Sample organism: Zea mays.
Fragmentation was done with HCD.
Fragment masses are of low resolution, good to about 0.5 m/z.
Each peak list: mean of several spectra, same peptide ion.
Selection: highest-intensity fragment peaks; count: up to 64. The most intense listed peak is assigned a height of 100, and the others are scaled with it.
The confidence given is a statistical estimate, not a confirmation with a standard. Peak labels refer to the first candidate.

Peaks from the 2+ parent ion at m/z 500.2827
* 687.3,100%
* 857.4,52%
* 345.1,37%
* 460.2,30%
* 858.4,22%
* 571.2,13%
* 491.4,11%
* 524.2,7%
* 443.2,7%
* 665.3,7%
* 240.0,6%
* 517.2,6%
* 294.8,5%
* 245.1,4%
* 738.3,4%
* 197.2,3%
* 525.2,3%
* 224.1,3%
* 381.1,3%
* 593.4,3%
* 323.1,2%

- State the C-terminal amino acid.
  It is arginine (R).

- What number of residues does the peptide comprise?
  10 residues in total.

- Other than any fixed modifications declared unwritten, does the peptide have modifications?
  The answer is no.

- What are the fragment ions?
  687.3  y6
857.4  y8
345.1  y3
460.2  y4
858.4  y8 M+1
571.2  y5-17
491.4  precursor-18^2
443.2  y4-17
294.8  y5^2

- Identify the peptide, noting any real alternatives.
  AAGLVQDAVR 0.99